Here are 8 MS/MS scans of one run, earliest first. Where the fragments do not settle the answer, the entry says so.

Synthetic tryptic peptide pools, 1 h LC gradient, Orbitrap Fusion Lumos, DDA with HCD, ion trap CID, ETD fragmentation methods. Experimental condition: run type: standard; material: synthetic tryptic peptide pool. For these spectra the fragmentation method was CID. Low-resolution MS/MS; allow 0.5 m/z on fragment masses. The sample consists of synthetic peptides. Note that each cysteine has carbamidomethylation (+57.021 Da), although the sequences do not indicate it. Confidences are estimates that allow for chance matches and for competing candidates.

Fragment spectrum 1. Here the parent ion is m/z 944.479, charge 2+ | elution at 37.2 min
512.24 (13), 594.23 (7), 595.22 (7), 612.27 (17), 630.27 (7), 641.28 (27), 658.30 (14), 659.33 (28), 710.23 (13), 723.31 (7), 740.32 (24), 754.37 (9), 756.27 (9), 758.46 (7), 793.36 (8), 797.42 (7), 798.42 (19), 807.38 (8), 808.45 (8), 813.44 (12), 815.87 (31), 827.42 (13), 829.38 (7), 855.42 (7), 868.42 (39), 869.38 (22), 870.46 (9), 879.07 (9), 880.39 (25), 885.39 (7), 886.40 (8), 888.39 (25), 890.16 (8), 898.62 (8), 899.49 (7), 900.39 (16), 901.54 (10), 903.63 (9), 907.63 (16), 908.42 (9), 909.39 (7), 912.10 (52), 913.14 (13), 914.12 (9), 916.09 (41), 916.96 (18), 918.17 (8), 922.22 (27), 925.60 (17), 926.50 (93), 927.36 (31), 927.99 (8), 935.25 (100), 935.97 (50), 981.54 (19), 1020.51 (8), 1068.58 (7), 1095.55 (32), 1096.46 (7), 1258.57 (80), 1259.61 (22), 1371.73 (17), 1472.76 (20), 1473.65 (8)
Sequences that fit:
1. CPSATIYNINIESHLR (prob. 90%)
Observed mass: 1886.943 Da
Annotation:
512.24 (13) "y4", 594.23 (7) "n/a", 595.22 (7) "n/a", 612.27 (17) "b6-H2O", 630.27 (7) "b6", 641.28 (27) "y5", 658.30 (14) "n/a", 659.33 (28) "n/a", 710.23 (13) "n/a", 723.31 (7) "n/a", 740.32 (24) "n/a", 754.37 (9) "y6", 756.27 (9) "n/a", 758.46 (7) "n/a", 793.36 (8) "b7", 797.42 (7) "n/a", 798.42 (19) "n/a", 807.38 (8) "n/a", 808.45 (8) "n/a", 813.44 (12) "n/a", 815.87 (31) "y14 2+", 827.42 (13) "n/a", 829.38 (7) "n/a", 855.42 (7) "y15-H2O 2+", 868.42 (39) "y7", 869.38 (22) "y7 isotope", 870.46 (9) "n/a", 879.07 (9) "n/a", 880.39 (25) "n/a", 885.39 (7) "n/a", 886.40 (8) "n/a", 888.39 (25) "n/a", 890.16 (8) "n/a", 898.62 (8) "n/a", 899.49 (7) "n/a", 900.39 (16) "n/a", 901.54 (10) "n/a", 903.63 (9) "n/a", 907.63 (16) "n/a", 908.42 (9) "n/a", 909.39 (7) "n/a", 912.10 (52) "n/a", 913.14 (13) "n/a", 914.12 (9) "n/a", 916.09 (41) "n/a", 916.96 (18) "n/a", 918.17 (8) "n/a", 922.22 (27) "n/a", 925.60 (17) "n/a", 926.50 (93) "n/a", 927.36 (31) "n/a", 927.99 (8) "n/a", 935.25 (100) "precursor-H2O 2+", 935.97 (50) "n/a", 981.54 (19) "y8", 1020.51 (8) "b9", 1068.58 (7) "n/a", 1095.55 (32) "y9", 1096.46 (7) "y9 isotope", 1258.57 (80) "y10", 1259.61 (22) "y10 isotope", 1371.73 (17) "y11", 1472.76 (20) "y12", 1473.65 (8) "y12 isotope"

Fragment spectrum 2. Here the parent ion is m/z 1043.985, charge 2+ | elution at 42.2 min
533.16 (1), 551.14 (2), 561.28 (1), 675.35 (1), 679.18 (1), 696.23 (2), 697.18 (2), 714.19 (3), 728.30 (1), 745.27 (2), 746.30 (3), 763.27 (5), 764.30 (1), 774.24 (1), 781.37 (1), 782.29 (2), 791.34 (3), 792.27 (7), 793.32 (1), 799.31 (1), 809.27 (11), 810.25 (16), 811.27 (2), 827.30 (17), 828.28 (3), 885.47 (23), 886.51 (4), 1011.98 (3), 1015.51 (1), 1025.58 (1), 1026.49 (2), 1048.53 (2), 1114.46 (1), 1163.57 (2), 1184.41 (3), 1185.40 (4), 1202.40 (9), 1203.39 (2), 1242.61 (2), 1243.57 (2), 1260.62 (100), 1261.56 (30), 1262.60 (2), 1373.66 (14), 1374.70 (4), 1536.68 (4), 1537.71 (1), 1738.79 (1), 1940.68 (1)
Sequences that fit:
1. M(ox)SNSDYLPDYPLNSDLVK (prob. 99%)
Observed mass: 2085.955 Da
Annotation:
533.16 (1) "b5-H2O", 551.14 (2) "b5", 561.28 (1) "y5", 675.35 (1) "y6", 679.18 (1) "n/a", 696.23 (2) "b6-H2O", 697.18 (2) "n/a", 714.19 (3) "b6", 728.30 (1) "n/a", 745.27 (2) "n/a", 746.30 (3) "n/a", 763.27 (5) "n/a", 764.30 (1) "n/a", 774.24 (1) "n/a", 781.37 (1) "n/a", 782.29 (2) "n/a", 791.34 (3) "n/a", 792.27 (7) "n/a", 793.32 (1) "n/a", 799.31 (1) "n/a", 809.27 (11) "b7-H2O", 810.25 (16) "b7-NH3", 811.27 (2) "b7-NH3 isotope", 827.30 (17) "b7", 828.28 (3) "b7 isotope", 885.47 (23) "y8", 886.51 (4) "y8 isotope", 1011.98 (3) "n/a", 1015.51 (1) "n/a", 1025.58 (1) "n/a", 1026.49 (2) "n/a", 1048.53 (2) "n/a", 1114.46 (1) "n/a", 1163.57 (2) "n/a", 1184.41 (3) "b10-H2O", 1185.40 (4) "b10-NH3", 1202.40 (9) "b10", 1203.39 (2) "b10 isotope", 1242.61 (2) "y11-H2O", 1243.57 (2) "n/a", 1260.62 (100) "y11", 1261.56 (30) "y11 isotope", 1262.60 (2) "n/a", 1373.66 (14) "y12", 1374.70 (4) "y12 isotope", 1536.68 (4) "y13", 1537.71 (1) "y13 isotope", 1738.79 (1) "n/a", 1940.68 (1) "n/a"

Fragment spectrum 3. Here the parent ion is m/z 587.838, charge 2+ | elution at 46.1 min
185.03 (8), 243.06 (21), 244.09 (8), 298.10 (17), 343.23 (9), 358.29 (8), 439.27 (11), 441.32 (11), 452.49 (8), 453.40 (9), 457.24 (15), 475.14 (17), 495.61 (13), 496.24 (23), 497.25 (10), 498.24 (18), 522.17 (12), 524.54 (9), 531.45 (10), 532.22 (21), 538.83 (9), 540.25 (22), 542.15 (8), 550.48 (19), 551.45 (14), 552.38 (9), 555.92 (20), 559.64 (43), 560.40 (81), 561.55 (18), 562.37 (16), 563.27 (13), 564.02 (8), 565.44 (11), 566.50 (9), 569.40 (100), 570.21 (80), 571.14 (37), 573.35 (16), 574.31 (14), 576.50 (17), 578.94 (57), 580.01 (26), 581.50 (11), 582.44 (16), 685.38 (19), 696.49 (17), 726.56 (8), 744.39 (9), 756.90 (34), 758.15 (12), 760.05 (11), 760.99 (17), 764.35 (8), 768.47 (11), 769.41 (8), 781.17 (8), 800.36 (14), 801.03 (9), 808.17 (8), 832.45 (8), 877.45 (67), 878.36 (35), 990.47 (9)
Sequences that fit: no confident match
Observed mass: 1173.661 Da

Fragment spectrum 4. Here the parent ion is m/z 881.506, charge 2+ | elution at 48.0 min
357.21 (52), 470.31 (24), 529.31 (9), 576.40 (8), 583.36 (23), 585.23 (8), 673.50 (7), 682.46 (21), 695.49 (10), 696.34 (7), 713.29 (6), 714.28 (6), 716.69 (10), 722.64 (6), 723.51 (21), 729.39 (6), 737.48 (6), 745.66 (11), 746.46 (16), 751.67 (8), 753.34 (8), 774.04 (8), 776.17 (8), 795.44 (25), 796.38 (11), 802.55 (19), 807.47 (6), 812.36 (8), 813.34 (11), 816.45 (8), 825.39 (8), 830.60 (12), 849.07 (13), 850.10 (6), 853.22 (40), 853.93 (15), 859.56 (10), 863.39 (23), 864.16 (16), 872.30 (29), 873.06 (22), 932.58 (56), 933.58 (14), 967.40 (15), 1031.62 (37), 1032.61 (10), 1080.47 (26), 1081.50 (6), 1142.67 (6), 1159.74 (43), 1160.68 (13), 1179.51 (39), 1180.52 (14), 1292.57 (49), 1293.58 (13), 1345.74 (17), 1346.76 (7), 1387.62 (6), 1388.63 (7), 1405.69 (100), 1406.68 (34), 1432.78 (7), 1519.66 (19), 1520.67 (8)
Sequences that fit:
1. TGGNSWQVHLVLLPIK (prob. 99%)
Observed mass: 1760.997 Da
Annotation:
357.21 (52) "y3", 470.31 (24) "y4", 529.31 (9) "n/a", 576.40 (8) "n/a", 583.36 (23) "y5", 585.23 (8) "b6-H2O", 673.50 (7) "y11 2+", 682.46 (21) "y6", 695.49 (10) "n/a", 696.34 (7) "n/a", 713.29 (6) "b7-H2O", 714.28 (6) "n/a", 716.69 (10) "n/a", 722.64 (6) "n/a", 723.51 (21) "n/a", 729.39 (6) "n/a", 737.48 (6) "n/a", 745.66 (11) "n/a", 746.46 (16) "n/a", 751.67 (8) "n/a", 753.34 (8) "n/a", 774.04 (8) "y13 2+", 776.17 (8) "n/a", 795.44 (25) "y7", 796.38 (11) "y7 isotope", 802.55 (19) "y14 2+", 807.47 (6) "n/a", 812.36 (8) "b8-H2O", 813.34 (11) "b8-NH3", 816.45 (8) "n/a", 825.39 (8) "n/a", 830.60 (12) "n/a", 849.07 (13) "n/a", 850.10 (6) "n/a", 853.22 (40) "n/a", 853.93 (15) "n/a", 859.56 (10) "n/a", 863.39 (23) "n/a", 864.16 (16) "n/a", 872.30 (29) "precursor-H2O 2+", 873.06 (22) "n/a", 932.58 (56) "y8", 933.58 (14) "y8 isotope", 967.40 (15) "b9", 1031.62 (37) "y9", 1032.61 (10) "y9 isotope", 1080.47 (26) "b10", 1081.50 (6) "b10 isotope", 1142.67 (6) "y10-NH3", 1159.74 (43) "y10", 1160.68 (13) "y10 isotope", 1179.51 (39) "b11", 1180.52 (14) "b11 isotope", 1292.57 (49) "b12", 1293.58 (13) "b12 isotope", 1345.74 (17) "y11", 1346.76 (7) "y11 isotope", 1387.62 (6) "b13-H2O", 1388.63 (7) "b13-NH3", 1405.69 (100) "b13", 1406.68 (34) "b13 isotope", 1432.78 (7) "y12", 1519.66 (19) "n/a", 1520.67 (8) "n/a"

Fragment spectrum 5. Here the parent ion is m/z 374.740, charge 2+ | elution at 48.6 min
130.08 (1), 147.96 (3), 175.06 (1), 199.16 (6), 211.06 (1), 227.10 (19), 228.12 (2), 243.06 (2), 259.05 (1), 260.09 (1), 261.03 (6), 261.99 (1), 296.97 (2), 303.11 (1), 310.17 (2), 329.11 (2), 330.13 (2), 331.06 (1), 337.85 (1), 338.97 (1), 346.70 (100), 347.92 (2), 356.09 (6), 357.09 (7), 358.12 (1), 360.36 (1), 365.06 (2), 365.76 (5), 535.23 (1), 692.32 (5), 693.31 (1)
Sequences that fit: unidentified
Observed mass: 747.465 Da

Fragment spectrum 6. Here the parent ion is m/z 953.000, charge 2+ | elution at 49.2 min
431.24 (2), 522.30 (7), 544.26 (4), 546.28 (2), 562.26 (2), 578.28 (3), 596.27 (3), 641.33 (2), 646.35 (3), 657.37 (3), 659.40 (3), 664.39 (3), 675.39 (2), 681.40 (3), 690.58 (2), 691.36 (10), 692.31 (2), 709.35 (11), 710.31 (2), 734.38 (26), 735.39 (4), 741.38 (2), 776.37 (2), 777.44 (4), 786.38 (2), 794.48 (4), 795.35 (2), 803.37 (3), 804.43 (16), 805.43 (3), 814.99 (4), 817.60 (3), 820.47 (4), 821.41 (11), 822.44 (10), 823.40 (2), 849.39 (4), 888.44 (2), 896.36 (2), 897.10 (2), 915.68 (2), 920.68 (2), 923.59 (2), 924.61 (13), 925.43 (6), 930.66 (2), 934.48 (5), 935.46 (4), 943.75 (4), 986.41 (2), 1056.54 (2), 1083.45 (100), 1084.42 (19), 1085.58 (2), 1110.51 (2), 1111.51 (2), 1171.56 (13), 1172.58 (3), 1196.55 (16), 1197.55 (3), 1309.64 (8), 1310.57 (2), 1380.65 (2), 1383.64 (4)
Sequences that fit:
1. YLFTALLPHDPDLAYR (prob. 99%)
Observed mass: 1903.985 Da
Annotation:
431.24 (2) "n/a", 522.30 (7) "y4", 544.26 (4) "n/a", 546.28 (2) "n/a", 562.26 (2) "n/a", 578.28 (3) "b5-H2O", 596.27 (3) "b5", 641.33 (2) "n/a", 646.35 (3) "n/a", 657.37 (3) "n/a", 659.40 (3) "n/a", 664.39 (3) "n/a", 675.39 (2) "n/a", 681.40 (3) "a6", 690.58 (2) "n/a", 691.36 (10) "b6-H2O", 692.31 (2) "b6-H2O isotope", 709.35 (11) "b6", 710.31 (2) "b6 isotope", 734.38 (26) "y6", 735.39 (4) "y6 isotope", 741.38 (2) "n/a", 776.37 (2) "n/a", 777.44 (4) "n/a", 786.38 (2) "n/a", 794.48 (4) "a7", 795.35 (2) "n/a", 803.37 (3) "n/a", 804.43 (16) "b7-H2O", 805.43 (3) "n/a", 814.99 (4) "y14 2+", 817.60 (3) "n/a", 820.47 (4) "n/a", 821.41 (11) "n/a", 822.44 (10) "b7", 823.40 (2) "b7 isotope", 849.39 (4) "y7", 888.44 (2) "n/a", 896.36 (2) "n/a", 897.10 (2) "n/a", 915.68 (2) "n/a", 920.68 (2) "n/a", 923.59 (2) "n/a", 924.61 (13) "n/a", 925.43 (6) "n/a", 930.66 (2) "n/a", 934.48 (5) "n/a", 935.46 (4) "n/a", 943.75 (4) "n/a", 986.41 (2) "y8", 1056.54 (2) "b9", 1083.45 (100) "y9", 1084.42 (19) "y9 isotope", 1085.58 (2) "n/a", 1110.51 (2) "n/a", 1111.51 (2) "n/a", 1171.56 (13) "b10", 1172.58 (3) "b10 isotope", 1196.55 (16) "y10", 1197.55 (3) "y10 isotope", 1309.64 (8) "y11", 1310.57 (2) "y11 isotope", 1380.65 (2) "n/a", 1383.64 (4) "b12"

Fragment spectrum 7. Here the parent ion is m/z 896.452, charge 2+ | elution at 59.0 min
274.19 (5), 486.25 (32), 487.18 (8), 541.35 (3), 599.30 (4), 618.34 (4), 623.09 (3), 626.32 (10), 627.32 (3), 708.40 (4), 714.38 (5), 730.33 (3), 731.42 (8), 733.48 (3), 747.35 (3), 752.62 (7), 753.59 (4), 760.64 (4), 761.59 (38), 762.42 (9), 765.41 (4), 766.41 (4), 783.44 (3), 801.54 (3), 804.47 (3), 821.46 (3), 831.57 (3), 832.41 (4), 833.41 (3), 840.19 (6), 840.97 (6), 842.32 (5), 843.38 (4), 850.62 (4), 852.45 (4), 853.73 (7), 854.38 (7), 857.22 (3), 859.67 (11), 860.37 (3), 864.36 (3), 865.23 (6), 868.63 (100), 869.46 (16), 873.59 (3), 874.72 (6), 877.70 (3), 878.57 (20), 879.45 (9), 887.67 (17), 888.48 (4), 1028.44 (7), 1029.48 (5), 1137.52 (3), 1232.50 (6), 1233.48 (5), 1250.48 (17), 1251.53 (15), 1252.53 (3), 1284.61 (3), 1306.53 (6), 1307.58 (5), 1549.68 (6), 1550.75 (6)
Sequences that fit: no reliable match
Observed mass: 1790.889 Da

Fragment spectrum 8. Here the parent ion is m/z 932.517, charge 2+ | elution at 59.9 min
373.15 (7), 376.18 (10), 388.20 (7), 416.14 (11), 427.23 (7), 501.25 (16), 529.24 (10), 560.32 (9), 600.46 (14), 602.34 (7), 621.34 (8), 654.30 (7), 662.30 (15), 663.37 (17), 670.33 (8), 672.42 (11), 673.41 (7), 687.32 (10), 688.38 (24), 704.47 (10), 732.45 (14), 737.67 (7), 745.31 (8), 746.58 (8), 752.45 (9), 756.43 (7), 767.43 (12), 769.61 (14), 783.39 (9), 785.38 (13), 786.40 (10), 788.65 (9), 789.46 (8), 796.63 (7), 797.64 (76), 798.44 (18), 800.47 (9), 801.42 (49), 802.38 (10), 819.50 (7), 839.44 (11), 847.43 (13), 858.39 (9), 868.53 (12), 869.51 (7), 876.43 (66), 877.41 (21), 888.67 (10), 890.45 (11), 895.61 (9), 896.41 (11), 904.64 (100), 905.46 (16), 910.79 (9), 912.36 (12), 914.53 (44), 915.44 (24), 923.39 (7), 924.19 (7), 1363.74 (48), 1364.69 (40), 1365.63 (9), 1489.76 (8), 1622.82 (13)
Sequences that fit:
1. DSGLQPFGSLFLLITQK (prob. 35%)
Observed mass: 1863.019 Da
Annotation:
373.15 (7) "b4", 376.18 (10) "y3", 388.20 (7) "n/a", 416.14 (11) "n/a", 427.23 (7) "n/a", 501.25 (16) "b5", 529.24 (10) "n/a", 560.32 (9) "y10 2+", 600.46 (14) "n/a", 602.34 (7) "y5", 621.34 (8) "n/a", 654.30 (7) "n/a", 662.30 (15) "n/a", 663.37 (17) "n/a", 670.33 (8) "n/a", 672.42 (11) "n/a", 673.41 (7) "n/a", 687.32 (10) "n/a", 688.38 (24) "n/a", 704.47 (10) "n/a", 732.45 (14) "n/a", 737.67 (7) "y13-H2O 2+", 745.31 (8) "b7", 746.58 (8) "y13 2+", 752.45 (9) "n/a", 756.43 (7) "n/a", 767.43 (12) "n/a", 769.61 (14) "n/a", 783.39 (9) "n/a", 785.38 (13) "b8-NH3", 786.40 (10) "n/a", 788.65 (9) "n/a", 789.46 (8) "n/a", 796.63 (7) "n/a", 797.64 (76) "n/a", 798.44 (18) "n/a", 800.47 (9) "n/a", 801.42 (49) "n/a", 802.38 (10) "n/a", 819.50 (7) "n/a", 839.44 (11) "n/a", 847.43 (13) "n/a", 858.39 (9) "n/a", 868.53 (12) "n/a", 869.51 (7) "n/a", 876.43 (66) "n/a", 877.41 (21) "n/a", 888.67 (10) "n/a", 890.45 (11) "n/a", 895.61 (9) "n/a", 896.41 (11) "n/a", 904.64 (100) "n/a", 905.46 (16) "n/a", 910.79 (9) "n/a", 912.36 (12) "n/a", 914.53 (44) "n/a", 915.44 (24) "n/a", 923.39 (7) "precursor-H2O 2+", 924.19 (7) "n/a", 1363.74 (48) "y12", 1364.69 (40) "y12 isotope", 1365.63 (9) "n/a", 1489.76 (8) "n/a", 1622.82 (13) "n/a"